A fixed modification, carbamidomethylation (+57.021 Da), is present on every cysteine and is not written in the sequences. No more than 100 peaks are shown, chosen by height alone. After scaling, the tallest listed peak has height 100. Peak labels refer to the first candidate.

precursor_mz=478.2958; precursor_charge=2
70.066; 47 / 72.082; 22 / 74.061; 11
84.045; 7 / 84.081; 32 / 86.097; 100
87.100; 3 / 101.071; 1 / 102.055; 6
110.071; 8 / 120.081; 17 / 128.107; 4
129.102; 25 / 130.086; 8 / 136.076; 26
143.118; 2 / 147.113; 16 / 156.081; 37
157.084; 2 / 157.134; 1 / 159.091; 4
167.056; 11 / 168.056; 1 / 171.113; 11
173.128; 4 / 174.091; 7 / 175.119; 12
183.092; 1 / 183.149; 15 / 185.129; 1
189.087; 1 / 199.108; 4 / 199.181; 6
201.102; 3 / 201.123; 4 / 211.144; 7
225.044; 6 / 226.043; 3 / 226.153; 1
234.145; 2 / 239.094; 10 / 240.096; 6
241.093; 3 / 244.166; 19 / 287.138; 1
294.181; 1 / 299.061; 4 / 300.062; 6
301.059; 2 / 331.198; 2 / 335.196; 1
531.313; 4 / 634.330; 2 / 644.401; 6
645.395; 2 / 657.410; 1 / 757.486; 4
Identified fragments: 147.113 [y1 +K]; 244.166 [y2 +P]; 331.198 [y3 +S]; 531.313 [y5 +SI]; 644.401 [y6 +I]; 757.486 [y7 +L]; 199.108 [b2 +TP]; 129.102 [y1-H2O]; 130.086 [y1-NH3]; 226.153 [y2-H2O]; 294.181 [b3-H2O]; 74.061 [a1]; 171.113 [a2]; 173.128 [internal IS-CO]; 183.149 [internal PL-CO]; 201.123 [internal IS]; 211.144 [internal PL]; 70.066 [imm. P]; 84.081 [imm. K-NH3]; 86.097 [imm. L/I]; 87.100 [imm. L/I iso1]
Putative IDs: {"TPLISISPK": "99%"}
Calculated monoisotopic mass: 954.5750 Da | Error: +2.2 ppm | Matched intensity: 58% | Measured neutral mass: 954.577 Da | Stretches of unproven order: T1-P2, S5-I6

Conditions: Source species: Arabidopsis thaliana. Conditions of this sample: strain: Col-0; material: roots; treatment: naphthyl acetic acid; dose: 5 µM; time: 3 days after treatment (17 days growth); medium: 0.3x Murashige and Skoog, 1% sucrose, liquid; extract: anti-GFP co-immunoprecipitation of crosslinked microsomes. The digesting enzyme was trypsin. Source instrument: Q Exactive.